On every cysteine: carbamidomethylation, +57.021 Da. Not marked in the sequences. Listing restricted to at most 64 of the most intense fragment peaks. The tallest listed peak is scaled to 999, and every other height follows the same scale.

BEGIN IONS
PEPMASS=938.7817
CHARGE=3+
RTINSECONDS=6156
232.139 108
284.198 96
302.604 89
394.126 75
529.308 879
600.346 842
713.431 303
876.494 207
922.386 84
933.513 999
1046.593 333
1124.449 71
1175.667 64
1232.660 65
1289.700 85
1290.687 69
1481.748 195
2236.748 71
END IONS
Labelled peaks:
232.139,y_2
394.126,internal YDD
529.308,y_5
600.346,y_6
713.431,y_7
876.494,y_8
922.386,b_9
933.513,y_9
1046.593,y_10
1124.449,b_11
1232.660,y_12
1289.700,y_13
Possible sequences: {"AAYDDADTVMAVNTSGGEIGYLAPTVGR": "good, 90%"}
Modifications: none
Chemical formula: C120H188N32O44S
Mass error: +1.9 ppm
Intensity explained: 87%
Backbone bonds with an ion: 11 of 27
Neutral mass: 2813.323 Da

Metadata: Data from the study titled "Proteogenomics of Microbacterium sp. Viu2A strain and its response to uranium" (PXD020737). Organism of origin: Microbacterium sp. Experimental condition: strain: Viu2A. Enzyme: trypsin. MS/MS acquired on Q Exactive HF.